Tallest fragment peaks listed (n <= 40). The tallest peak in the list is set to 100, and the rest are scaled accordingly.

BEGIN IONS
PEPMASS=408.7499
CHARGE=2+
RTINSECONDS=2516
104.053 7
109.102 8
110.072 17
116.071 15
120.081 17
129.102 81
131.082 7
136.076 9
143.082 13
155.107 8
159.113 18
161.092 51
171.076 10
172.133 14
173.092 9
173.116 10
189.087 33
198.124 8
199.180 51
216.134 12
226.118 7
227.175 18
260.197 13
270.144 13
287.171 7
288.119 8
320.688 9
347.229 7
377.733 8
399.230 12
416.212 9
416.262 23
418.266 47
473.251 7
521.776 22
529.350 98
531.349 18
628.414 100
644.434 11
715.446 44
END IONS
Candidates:
  TSVLRAGL (prob. 75%)
  TSVIRLQ (prob. 10%)
The fragments do not clearly separate these candidates.
Matched peaks (best match): 416.262 is y4; 529.350 is y5; 628.414 is y6; 715.446 is y7; 189.087 is b2; 171.076 is b2-H2O; 270.144 is b3-H2O; 161.092 is a2

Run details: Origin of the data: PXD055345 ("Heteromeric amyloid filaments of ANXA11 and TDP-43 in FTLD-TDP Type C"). The sample was sourced from Homo sapiens. Experimental condition: material: prefrontal cortex, sarkosyl-insoluble filament extract; clinical group: FTLD-TDP type C; extract: sarkosyl-insoluble, chymotrypsin digest; fraction: 3. Enzyme: chymotrypsin. Instrument used: Q Exactive Plus. Fragmentation used: HCD.